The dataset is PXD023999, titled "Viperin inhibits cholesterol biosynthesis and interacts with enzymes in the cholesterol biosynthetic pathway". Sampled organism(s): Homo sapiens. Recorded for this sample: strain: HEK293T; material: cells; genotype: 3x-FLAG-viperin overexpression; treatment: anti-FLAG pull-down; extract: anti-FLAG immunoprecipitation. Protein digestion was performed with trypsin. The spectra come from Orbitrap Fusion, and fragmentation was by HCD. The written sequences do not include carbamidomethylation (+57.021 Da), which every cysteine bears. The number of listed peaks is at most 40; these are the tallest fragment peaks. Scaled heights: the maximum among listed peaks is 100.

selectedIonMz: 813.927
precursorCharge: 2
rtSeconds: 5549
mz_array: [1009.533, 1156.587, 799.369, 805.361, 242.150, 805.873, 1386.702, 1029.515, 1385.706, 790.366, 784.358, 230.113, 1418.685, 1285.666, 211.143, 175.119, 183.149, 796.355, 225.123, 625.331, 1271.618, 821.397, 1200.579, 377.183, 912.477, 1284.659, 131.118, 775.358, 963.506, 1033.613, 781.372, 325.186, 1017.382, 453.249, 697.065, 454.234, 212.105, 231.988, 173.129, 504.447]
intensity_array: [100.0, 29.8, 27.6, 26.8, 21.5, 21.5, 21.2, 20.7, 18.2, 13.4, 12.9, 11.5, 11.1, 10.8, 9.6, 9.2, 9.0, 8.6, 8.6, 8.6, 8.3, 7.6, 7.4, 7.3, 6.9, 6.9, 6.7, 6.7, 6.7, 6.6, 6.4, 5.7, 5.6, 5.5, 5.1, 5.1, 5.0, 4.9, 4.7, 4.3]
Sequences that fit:
1. LQTQFPSTVSTVYR 0.99
Mods: none
Chemical formula: C73H115N19O23
Protein match: Cytoplasmic tRNA 2-thiolation protein 2 (CTU2, Q2VPK5)
Protein positions: 353-366
Taxon: Homo sapiens
What each peak is:
175.12 y1
625.33 y5
912.48 y8
1009.53 y9
1284.66 y11
1385.71 y12
242.15 b2
225.12 b2-NH3
325.19 b3-H2O
453.25 b4-H2O
454.23 b4-NH3
212.11 int. QT-H2O
230.11 int. QT
377.18 int. TQF
1386.70 y12 13C